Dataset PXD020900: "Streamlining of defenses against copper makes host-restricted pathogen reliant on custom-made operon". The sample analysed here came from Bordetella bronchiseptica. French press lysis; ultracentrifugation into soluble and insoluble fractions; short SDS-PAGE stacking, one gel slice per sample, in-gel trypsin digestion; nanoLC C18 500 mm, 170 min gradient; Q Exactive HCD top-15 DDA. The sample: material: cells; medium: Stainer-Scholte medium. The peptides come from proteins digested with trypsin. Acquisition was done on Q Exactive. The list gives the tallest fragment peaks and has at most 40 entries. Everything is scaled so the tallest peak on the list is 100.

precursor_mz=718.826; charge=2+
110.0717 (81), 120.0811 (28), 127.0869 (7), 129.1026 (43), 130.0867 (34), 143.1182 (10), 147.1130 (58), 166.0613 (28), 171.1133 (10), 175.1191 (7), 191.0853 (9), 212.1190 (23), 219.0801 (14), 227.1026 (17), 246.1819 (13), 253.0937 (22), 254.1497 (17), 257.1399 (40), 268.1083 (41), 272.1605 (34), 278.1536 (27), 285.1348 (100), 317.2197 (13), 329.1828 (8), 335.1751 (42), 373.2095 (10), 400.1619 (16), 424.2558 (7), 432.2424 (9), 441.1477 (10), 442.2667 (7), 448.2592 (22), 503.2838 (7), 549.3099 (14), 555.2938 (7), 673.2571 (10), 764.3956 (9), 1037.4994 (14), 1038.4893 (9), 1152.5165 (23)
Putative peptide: FHDGTDFNADAVK (0.99)
Modifications: none
Calculated mass: 1435.6368 Da
Explained intensity: 60%
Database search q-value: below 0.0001
Protein match: Glutathione-binding protein GsiB (BB3712, A0A0H3LSG3)
Protein's organism: Bordetella bronchiseptica
Neutral mass: 1435.637 Da
Residues whose order the peaks leave open: F1-H2, G4-D6, F7-N8
Peaks accounted for: imm(H) (110.0717) | imm(F) (120.0811) | y1-H2O (129.1026) | y1-NH3 (130.0867) | AV-CO internal (143.1182) | y1 (147.1130) | AV internal (171.1133) | y2 (246.1819) | HD internal (253.0937) | a2 (257.1399) | b2 (285.1348) | y3 (317.2197) | b3 (400.1619) | y4 (432.2424) | y5 (503.2838) | b6 (673.2571) | y7 (764.3956) | y10 (1037.4994) | y11 (1152.5165)